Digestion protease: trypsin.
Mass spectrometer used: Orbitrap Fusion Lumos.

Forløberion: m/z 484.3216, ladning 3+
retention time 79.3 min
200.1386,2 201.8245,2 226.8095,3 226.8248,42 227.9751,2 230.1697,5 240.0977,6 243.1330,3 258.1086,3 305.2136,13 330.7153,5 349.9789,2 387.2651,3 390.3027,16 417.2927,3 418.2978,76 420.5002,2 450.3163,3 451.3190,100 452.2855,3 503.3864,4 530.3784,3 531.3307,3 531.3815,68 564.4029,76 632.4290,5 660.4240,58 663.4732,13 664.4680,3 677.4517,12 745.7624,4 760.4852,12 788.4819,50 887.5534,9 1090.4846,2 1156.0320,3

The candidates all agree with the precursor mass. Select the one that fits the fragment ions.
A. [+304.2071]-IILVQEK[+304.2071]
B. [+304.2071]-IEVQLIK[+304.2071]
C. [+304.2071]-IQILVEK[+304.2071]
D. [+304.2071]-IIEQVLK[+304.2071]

D; [+304.2071]-IIEQVLK[+304.2071]. Matched b and y ions by option: 3 for A, 4 for B, 2 for C and 8 for D.

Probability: 99%
What each peak is: 240.0977 int EQ-H2O | 243.1330 int IE | 258.1086 int EQ | 305.2136 cleaved tag | 390.3027 a1 | 418.2978 b1 | 451.3190 y1 | 503.3864 a2 | 531.3815 b2 | 564.4029 y2 | 632.4290 a3 | 660.4240 b3 | 663.4732 y3 | 760.4852 a4 | 788.4819 b4 | 887.5534 b5